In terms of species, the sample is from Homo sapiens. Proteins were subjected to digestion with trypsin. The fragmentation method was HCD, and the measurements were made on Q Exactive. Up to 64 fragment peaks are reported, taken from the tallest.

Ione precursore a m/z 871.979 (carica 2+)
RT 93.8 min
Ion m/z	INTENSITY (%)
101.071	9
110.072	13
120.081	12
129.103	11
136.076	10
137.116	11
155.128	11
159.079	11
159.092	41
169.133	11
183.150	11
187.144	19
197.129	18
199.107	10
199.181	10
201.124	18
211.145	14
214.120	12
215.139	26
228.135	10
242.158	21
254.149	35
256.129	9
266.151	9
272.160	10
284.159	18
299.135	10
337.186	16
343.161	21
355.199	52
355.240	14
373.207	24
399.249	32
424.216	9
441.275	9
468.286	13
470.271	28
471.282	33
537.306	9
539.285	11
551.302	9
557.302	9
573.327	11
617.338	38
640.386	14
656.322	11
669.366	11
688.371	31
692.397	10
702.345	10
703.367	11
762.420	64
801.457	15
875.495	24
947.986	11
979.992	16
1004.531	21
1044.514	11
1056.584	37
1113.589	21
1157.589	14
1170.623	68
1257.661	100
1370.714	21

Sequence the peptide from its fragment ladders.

The precursor sits at m/z 871.979 with charge 2+, so the neutral mass is 1741.943 Da.

Reading the y ions from the C-terminus, with water plus a proton (19.018) as the start:
y1 155.128: +136.110 = K(+8.01)
y2 242.158: +87.030 = S
y3 355.240: +113.082 = L/I
y4 470.271: +115.031 = D
y5 617.338: +147.067 = F
y6 688.371: +71.033 = A
y7 801.457: +113.086 = L/I
y ion 1056.584: +255.127 = a gap of unknown composition
y ion 1113.589: +57.005 = G
y ion 1170.623: +57.034 = G
y ion 1257.661: +87.038 = S
Interval from the last y ion to the full peptide (MH+): 485.29 = a gap of unknown composition

b-ion series, N-terminus onward, starting at 1.007 (a proton):
b2 159.079: +158.072 = a gap consistent with A + S, or G + T
b3 272.160: +113.081 = L/I
b4 373.207: +101.047 = T
b6 573.327: +200.120 = a gap consistent with L/I + S, or T + V

Across the two ladders, b 373.207 to the complement of y 1257.661: 113.09 = L/I

Sequence with mass gaps: [gap 158.072]LTLSGG[gap 255.127]LAFDLSK[Label:13C(6)15N(2)]. Each L may be isoleucine.

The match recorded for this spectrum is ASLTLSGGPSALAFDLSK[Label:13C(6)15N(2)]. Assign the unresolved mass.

AS accounts for the 158.072 gap (calc. 158.069).
PSA accounts for the 255.127 gap (calc. 255.122).
Whole peptide: calculated 1741.934 Da, measured 1741.943.

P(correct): 0.99
Peaks accounted for:
m/z 1257.66: y13
m/z 1170.62: y12
m/z 355.20: b4-H2O
m/z 617.34: y5
m/z 1056.58: y10
m/z 254.15: b3-H2O
m/z 688.37: y6
m/z 470.27: y4
m/z 215.14: int LT
m/z 373.21: b4
m/z 1113.59: y11
m/z 1370.71: y14
m/z 242.16: y2
m/z 187.14: int LT-CO
m/z 201.12: int SL
m/z 197.13: int LT-H2O
m/z 801.46: y7
m/z 355.24: y3
m/z 468.29: b5-H2O
m/z 120.08: Imm-F
m/z 137.12: y1-H2O
m/z 155.13: y1
m/z 573.33: b6
m/z 159.08: b2
m/z 669.37: b8-H2O
m/z 299.14: int SGGP
m/z 272.16: b3
m/z 557.30: y11^2
m/z 256.13: int PSA